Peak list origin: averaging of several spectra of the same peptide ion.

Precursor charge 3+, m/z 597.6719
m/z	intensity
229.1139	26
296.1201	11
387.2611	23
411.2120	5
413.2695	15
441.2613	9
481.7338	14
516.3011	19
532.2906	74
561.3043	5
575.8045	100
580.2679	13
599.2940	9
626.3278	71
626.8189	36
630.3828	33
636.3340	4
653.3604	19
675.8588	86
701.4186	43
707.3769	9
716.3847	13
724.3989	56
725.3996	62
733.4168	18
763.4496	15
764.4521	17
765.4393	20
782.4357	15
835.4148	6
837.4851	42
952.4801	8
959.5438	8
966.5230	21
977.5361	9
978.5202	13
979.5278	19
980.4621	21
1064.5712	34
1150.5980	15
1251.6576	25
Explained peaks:
y3 +VLR 387.2611
y4 +E 516.3011
y5 +H 653.3604
y6 +A 724.3989
y7 +L 837.4851
y8 +E 966.5230
y9^2 +P 532.2906
y10 +S 1150.5980
y10^2 575.8045
y11 +T 1251.6576
y11^2 626.3278
y12^2 +V 675.8588
y13^2 +V 725.3996
b2 +VE 229.1139
b4 +IV 441.2613
y5-NH3 636.3340
y6-NH3 707.3769
y13-H2O^2 716.3847
a4 413.2695
PELA internal 411.2120
y11^2 iso1 626.8189
Candidates:
1. VEIVVTSPELAHEVLR, 99%
Modified residues: none
Calculated monoisotopic mass: 1789.9938 Da

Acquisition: Species: Zea mays. Peptides were fragmented with CID.